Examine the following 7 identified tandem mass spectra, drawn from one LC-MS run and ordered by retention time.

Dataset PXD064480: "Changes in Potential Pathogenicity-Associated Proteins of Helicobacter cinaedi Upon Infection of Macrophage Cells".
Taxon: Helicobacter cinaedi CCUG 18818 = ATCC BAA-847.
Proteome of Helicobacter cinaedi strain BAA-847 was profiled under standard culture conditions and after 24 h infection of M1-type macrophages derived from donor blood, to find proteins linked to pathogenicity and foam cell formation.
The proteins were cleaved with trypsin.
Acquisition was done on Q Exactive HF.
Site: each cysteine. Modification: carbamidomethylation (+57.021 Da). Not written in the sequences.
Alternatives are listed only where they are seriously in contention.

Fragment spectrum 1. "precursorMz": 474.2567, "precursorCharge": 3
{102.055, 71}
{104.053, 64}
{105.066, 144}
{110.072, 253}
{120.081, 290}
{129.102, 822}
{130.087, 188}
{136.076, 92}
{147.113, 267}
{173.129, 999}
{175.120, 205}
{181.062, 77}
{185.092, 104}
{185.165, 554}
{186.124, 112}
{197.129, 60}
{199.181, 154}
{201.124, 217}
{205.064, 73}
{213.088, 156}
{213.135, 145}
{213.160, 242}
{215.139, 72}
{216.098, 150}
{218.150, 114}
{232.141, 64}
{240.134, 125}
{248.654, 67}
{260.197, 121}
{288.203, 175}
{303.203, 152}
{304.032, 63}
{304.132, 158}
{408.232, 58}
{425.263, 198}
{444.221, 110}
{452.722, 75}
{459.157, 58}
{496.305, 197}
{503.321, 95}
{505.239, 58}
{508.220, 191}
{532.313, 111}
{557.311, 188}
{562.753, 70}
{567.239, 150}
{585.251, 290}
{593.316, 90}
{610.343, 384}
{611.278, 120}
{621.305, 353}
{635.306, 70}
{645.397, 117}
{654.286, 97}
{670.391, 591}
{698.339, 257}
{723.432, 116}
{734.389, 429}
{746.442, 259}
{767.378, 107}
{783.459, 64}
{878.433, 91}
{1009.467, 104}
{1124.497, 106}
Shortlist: {"(pyro)-QSEKEIINAHIR": "99%"}
Modifications: cyclisation to pyroglutamate on the N-terminus
Theoretical neutral mass: 1419.7470 Da
Protein's organism: Helicobacter cinaedi
Ion assignments: 102.055 = immonium E, 110.072 = immonium H, 175.120 = y1, 181.062 = b2-H2O, 213.135 = y3++, 248.654 = y4++, 288.203 = y2, 408.232 = y3-NH3, 425.263 = y3, 496.305 = y4, 567.239 = b5-H2O, 585.251 = b5, 593.316 = y5-NH3, 610.343 = y5, 698.339 = b6, 723.432 = y6
Probable co-eluting peptide: ISPDMDKDEMLK, charge 3, m/z 474.56; its peaks: 147.113 = y1, 201.124 = b2, 260.197 = y2, 635.306 = y5, 878.433 = y7, 1009.467 = y8, 1124.497 = y9

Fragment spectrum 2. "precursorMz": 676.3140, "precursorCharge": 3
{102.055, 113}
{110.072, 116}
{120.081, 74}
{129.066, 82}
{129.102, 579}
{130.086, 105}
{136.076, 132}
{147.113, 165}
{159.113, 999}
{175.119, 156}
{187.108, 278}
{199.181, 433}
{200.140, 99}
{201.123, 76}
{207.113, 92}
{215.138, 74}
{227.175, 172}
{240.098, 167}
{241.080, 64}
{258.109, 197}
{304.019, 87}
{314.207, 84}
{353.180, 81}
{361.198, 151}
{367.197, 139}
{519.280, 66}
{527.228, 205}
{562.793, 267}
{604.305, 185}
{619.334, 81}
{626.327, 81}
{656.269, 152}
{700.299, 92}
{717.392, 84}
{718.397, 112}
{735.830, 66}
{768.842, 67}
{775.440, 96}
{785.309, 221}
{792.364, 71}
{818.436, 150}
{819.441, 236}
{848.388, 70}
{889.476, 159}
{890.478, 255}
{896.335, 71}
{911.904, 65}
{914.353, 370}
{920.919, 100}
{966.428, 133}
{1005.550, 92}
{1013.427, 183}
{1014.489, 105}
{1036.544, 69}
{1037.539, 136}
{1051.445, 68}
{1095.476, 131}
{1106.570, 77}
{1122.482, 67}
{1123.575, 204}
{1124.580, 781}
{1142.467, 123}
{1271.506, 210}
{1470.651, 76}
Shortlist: {"SVEQIAKEEVEEECGYK": "99%"}
Modifications: only the fixed ones
Theoretical neutral mass: 2025.9201 Da
Protein's organism: Helicobacter cinaedi
Ion assignments: 102.055 = immonium E, 129.102 = y1-H2O, 130.086 = y1-NH3, 136.076 = immonium Y, 147.113 = y1, 159.113 = a2, 187.108 = b2, 367.197 = y3, 527.228 = y4, 656.269 = y5, 700.299 = y11++, 735.830 = y12++, 785.309 = y6, 792.364 = y13++, 896.335 = y7-H2O, 911.904 = y15-H2O++, 914.353 = y7, 920.919 = y15++, 1013.427 = y8, 1142.467 = y9, 1271.506 = y10, 1470.651 = y12
Probable co-eluting peptide: IISFATLGEKDR, charge 2, m/z 675.37; its peaks: 175.119 = y1, 227.175 = b2, 314.207 = b3, 604.305 = y5, 717.392 = y6, 818.436 = y7, 889.476 = y8, 1036.544 = y9, 1123.575 = y10

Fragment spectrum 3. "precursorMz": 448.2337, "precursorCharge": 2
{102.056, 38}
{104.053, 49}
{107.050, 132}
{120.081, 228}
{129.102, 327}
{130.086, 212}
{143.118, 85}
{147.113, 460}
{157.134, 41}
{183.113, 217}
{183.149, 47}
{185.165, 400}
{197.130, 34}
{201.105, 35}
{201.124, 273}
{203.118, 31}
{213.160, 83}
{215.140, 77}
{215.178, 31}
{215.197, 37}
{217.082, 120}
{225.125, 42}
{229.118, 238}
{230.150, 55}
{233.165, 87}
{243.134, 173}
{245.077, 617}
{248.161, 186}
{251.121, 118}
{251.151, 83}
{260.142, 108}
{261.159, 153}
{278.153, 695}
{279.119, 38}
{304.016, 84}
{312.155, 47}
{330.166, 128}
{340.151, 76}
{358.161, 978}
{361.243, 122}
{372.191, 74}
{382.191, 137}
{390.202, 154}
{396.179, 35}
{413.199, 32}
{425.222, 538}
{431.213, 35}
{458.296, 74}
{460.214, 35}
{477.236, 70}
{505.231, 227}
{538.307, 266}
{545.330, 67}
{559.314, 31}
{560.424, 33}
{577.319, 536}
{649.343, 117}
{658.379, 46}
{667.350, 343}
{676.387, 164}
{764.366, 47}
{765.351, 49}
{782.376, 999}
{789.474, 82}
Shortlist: {"IDELFMK": "99%"}
Modifications: none
Theoretical neutral mass: 894.4521 Da
Protein's organism: Helicobacter cinaedi
Ion assignments: 102.056 = immonium E, 104.053 = immonium M, 120.081 = immonium F, 129.102 = y1-H2O, 130.086 = y1-NH3, 147.113 = y1, 201.124 = a2, 215.140 = internal-EL-CO, 217.082 = internal-DE-CO, 225.125 = internal-EL-H2O, 229.118 = b2, 233.165 = internal-LF-CO, 243.134 = internal-EL, 245.077 = internal-DE, 251.121 = internal-FM-CO, 260.142 = y2-H2O, 261.159 = internal-LF, 278.153 = y2, 279.119 = internal-FM, 330.166 = a3, 340.151 = b3-H2O, 358.161 = b3, 372.191 = internal-ELF-H2O, 390.202 = internal-ELF, 425.222 = y3, 505.231 = internal-DELF, 538.307 = y4, 649.343 = y5-H2O, 667.350 = y5, 764.366 = y6-H2O, 765.351 = y6-NH3, 782.376 = y6
Probable co-eluting peptide: LHMISTLSPITK, charge 3, m/z 447.59; its peaks: 248.161 = y2, 251.151 = b2, 361.243 = y3, 382.191 = b3, 458.296 = y4, 545.330 = y5

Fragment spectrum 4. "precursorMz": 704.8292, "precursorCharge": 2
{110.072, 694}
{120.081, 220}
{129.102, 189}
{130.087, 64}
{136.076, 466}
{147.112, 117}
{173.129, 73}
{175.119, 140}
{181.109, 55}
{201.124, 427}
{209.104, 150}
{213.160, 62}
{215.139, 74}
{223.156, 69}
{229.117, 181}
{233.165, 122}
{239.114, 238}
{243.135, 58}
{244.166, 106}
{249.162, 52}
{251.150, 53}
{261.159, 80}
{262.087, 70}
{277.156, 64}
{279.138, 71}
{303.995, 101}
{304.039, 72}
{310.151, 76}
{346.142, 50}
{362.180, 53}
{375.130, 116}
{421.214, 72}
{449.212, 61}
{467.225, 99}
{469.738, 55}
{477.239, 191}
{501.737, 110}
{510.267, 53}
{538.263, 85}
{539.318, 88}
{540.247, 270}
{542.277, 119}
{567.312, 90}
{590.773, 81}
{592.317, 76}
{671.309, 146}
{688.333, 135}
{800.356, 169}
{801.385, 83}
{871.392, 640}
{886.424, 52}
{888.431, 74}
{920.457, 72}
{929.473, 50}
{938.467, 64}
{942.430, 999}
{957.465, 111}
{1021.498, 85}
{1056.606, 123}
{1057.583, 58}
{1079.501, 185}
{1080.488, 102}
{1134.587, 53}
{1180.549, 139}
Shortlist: {"DITHAAEEYFGR": "99%"}
Modifications: none
Theoretical neutral mass: 1407.6419 Da
Protein's organism: Helicobacter cinaedi
Ion assignments: 110.072 = immonium H, 120.081 = immonium F, 136.076 = immonium Y, 175.119 = y1, 181.109 = internal-HA-CO, 201.124 = a2, 209.104 = internal-HA, 215.139 = internal-IT, 229.117 = b2, 239.114 = internal-TH, 310.151 = internal-THA, 362.180 = y3-NH3, 449.212 = b4-H2O, 467.225 = b4, 510.267 = a5, 538.263 = b5, 540.247 = y9++, 542.277 = y4, 590.773 = y10++, 671.309 = y5, 800.356 = y6, 871.392 = y7, 942.430 = y8, 1079.501 = y9, 1180.549 = y10

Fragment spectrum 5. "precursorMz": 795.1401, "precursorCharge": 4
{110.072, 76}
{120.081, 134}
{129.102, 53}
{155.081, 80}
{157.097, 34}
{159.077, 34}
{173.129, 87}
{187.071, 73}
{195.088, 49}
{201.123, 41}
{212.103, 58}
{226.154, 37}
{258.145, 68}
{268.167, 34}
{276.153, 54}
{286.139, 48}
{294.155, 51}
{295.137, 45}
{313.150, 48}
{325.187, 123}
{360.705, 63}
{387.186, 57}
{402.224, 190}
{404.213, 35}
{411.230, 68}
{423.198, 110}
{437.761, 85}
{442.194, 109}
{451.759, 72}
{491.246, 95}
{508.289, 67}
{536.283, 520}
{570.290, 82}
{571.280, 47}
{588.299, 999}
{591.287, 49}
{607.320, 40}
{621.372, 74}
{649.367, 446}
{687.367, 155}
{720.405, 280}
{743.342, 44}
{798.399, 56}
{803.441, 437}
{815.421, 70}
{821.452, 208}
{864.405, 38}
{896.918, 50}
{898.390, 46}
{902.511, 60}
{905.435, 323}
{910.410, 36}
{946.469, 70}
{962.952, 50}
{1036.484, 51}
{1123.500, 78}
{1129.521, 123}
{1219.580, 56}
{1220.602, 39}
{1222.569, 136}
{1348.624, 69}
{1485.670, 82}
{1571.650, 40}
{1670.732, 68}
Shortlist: {"HGVELIATVGEFDPNLHECLMQVPSQEK": "99%"}
Modifications: only the fixed ones
Theoretical neutral mass: 3176.5271 Da
Protein's organism: Helicobacter cinaedi
Ion assignments: 110.072 = immonium H, 120.081 = immonium F, 129.102 = y1-H2O, 157.097 = internal-GV, 159.077 = internal-GE-CO, 173.129 = internal-TV-CO, 187.071 = internal-GE, 195.088 = b2, 201.123 = internal-TV, 212.103 = b4++, 258.145 = y2-H2O, 276.153 = y2, 286.139 = y5-NH3++, 294.155 = b3, 313.150 = internal-PSQ, 325.187 = b6++, 360.705 = b7++, 387.186 = y3-NH3, 402.224 = b8-H2O++, 404.213 = y3, 411.230 = b8++, 423.198 = b4, 442.194 = internal-PSQE, 451.759 = b9-H2O++, 491.246 = y4, 508.289 = a5, 536.283 = b5, 570.290 = y5-H2O, 588.299 = y5, 591.287 = internal-PNLHE, 621.372 = a6, 649.367 = b6, 687.367 = y6, 720.405 = b7, 743.342 = y12++, 798.399 = y7-NH3, 803.441 = b8-H2O, 815.421 = y7, 821.452 = b8, 896.918 = y15-NH3++, 902.511 = b9-H2O, 905.435 = y15++, 946.469 = y8, 962.952 = y16++, 1036.484 = y17++, 1129.521 = y19++, 1219.580 = y10, 1348.624 = y11, 1485.670 = y12

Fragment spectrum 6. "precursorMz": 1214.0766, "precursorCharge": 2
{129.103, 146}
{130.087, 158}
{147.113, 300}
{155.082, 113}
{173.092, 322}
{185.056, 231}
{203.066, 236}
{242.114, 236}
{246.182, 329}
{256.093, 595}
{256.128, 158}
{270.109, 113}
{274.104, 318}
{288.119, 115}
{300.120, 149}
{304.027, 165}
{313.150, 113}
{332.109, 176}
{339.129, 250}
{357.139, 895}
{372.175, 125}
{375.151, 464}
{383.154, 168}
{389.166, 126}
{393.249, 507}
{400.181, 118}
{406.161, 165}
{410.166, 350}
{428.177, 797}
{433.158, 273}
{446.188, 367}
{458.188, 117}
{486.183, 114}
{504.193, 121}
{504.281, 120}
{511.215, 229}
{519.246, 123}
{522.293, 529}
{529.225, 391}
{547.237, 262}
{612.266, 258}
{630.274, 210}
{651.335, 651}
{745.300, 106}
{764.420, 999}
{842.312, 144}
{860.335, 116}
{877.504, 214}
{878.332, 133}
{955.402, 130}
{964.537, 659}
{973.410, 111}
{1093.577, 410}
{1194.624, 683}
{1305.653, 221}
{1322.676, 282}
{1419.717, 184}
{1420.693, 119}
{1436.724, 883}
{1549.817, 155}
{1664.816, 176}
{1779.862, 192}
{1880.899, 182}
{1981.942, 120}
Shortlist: {"DSATATTDDINQTESILEEFVK": "99%"}
Modifications: none
Theoretical neutral mass: 2426.1337 Da
Protein's organism: Helicobacter cinaedi
Ion assignments: 129.103 = y1-H2O, 130.087 = y1-NH3, 147.113 = y1, 155.082 = internal-AT-H2O, 173.092 = internal-AT, 185.056 = b2-H2O, 203.066 = b2, 246.182 = y2, 256.093 = b3-H2O, 274.104 = b3, 332.109 = internal-TDD, 357.139 = b4-H2O, 372.175 = internal-LEE, 375.151 = b4, 389.166 = internal-ATTD, 393.249 = y3, 406.161 = internal-EEF, 428.177 = b5-H2O, 433.158 = internal-TTDD, 446.188 = b5, 458.188 = internal-DDIN, 504.281 = y4-H2O, 519.246 = internal-LEEF, 522.293 = y4, 529.225 = b6-H2O, 547.237 = b6, 630.274 = b7-H2O, 651.335 = y5, 745.300 = b8-H2O, 764.420 = y6, 860.335 = b9-H2O, 877.504 = y7, 878.332 = b9, 964.537 = y8, 973.410 = b10-H2O, 1093.577 = y9, 1194.624 = y10, 1305.653 = y11-NH3, 1322.676 = y11, 1436.724 = y12, 1549.817 = y13, 1779.862 = y15, 1880.899 = y16, 1981.942 = y17

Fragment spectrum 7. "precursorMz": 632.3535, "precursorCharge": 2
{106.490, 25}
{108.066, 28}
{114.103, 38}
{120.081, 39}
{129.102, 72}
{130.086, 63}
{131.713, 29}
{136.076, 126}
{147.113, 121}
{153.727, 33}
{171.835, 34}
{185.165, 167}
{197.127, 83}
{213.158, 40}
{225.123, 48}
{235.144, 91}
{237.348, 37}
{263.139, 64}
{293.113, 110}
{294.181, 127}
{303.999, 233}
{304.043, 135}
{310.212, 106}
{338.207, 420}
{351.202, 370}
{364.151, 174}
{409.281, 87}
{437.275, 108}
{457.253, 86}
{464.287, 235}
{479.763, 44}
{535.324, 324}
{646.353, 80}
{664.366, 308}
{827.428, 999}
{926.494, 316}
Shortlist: {"(pyro)-QIIVYEALGFK": "99%"}
Modifications: cyclisation to pyroglutamate on the N-terminus
Theoretical neutral mass: 1262.6911 Da
Protein's organism: Helicobacter cinaedi
Ion assignments: 120.081 = immonium F, 129.102 = y1-H2O, 130.086 = y1-NH3, 136.076 = immonium Y, 147.113 = y1, 185.165 = internal-IV-CO, 197.127 = a2, 213.158 = internal-IV, 225.123 = b2, 235.144 = internal-VY-CO, 263.139 = internal-VY, 293.113 = internal-YE, 294.181 = y2, 310.212 = a3, 338.207 = b3, 351.202 = y3, 364.151 = internal-YEA, 409.281 = a4, 437.275 = b4, 464.287 = y4, 535.324 = y5, 646.353 = y6-H2O, 664.366 = y6, 827.428 = y7, 926.494 = y8